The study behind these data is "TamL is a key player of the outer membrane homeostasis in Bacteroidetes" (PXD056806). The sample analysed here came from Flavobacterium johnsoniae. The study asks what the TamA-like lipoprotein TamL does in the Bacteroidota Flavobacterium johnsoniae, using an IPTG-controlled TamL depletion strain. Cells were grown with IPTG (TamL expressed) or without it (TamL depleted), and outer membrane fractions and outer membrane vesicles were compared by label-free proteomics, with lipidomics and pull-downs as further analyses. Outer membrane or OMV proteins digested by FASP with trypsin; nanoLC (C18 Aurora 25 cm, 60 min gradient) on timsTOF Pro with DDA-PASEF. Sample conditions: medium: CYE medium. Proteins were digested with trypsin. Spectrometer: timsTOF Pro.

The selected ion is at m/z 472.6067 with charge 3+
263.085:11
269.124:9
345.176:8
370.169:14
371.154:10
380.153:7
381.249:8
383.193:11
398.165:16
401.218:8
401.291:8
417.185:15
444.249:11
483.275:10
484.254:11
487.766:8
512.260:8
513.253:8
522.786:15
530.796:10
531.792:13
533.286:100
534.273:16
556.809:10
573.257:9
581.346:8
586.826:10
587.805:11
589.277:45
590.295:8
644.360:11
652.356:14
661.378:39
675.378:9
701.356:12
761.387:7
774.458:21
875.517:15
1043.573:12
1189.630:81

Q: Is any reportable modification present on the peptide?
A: No, none to report.

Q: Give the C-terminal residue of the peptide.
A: Arginine (R)

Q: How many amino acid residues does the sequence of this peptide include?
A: The peptide has 12 residues.

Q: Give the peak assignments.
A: 530.796 is y9++; 533.286 is y4+; 644.360 is y5-NH3+; 661.378 is y5+; 774.458 is y6+; 875.517 is y7+; 1043.573 is y9-NH3+; 1189.630 is y10+

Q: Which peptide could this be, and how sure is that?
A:
1. LLEANTIKPFNR (confident, 99%)

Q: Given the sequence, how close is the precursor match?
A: The error is +3.5 ppm, given a calculated m/z of 472.6050.

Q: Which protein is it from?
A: Uncharacterized protein (Fjoh_1946, A5FIJ6), residues 141 to 152.

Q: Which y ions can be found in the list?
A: y4, y5, y6, y7, y9 and y10.